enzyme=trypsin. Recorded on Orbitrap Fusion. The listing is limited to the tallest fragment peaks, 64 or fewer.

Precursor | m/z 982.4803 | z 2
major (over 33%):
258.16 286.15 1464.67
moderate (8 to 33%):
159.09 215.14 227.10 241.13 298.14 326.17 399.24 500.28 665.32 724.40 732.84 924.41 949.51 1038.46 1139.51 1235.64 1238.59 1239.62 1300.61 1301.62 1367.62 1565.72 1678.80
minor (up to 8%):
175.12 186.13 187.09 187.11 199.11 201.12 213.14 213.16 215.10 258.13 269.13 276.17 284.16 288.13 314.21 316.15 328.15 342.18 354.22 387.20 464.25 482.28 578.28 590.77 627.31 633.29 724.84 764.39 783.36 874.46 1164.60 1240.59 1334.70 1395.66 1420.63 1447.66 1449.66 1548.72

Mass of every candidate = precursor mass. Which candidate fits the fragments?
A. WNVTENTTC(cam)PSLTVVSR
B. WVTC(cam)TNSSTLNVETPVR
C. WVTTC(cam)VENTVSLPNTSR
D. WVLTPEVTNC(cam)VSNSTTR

Best fit: D

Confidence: 99%
Fragment assignments: 175.12 is y1 +R | 276.17 is y2 +T | 464.25 is y4 +ST | 578.28 is y5 +N | 665.32 is y6 +S | 764.39 is y7 +V | 924.41 is y8 +C(cam) | 1038.46 is y9 +N | 1139.51 is y10 +T | 1238.59 is y11 +V | 1367.62 is y12 +E | 1464.67 is y13 +P | 732.84 is y13^2 | 1565.72 is y14 +T | 783.36 is y14^2 | 1678.80 is y15 +L | 286.15 is b2 +WV | 399.24 is b3 +L | 500.28 is b4 +T | 482.28 is b4-H2O | 258.16 is a2 | 187.11 is internal VS | 199.11 is internal TP | 201.12 is internal VT | 213.16 is internal VL | 215.14 is internal LT | 227.10 is internal PE | 314.21 is internal VLT | 326.17 is internal PEV | 328.15 is internal TPE | 159.09 is W immonium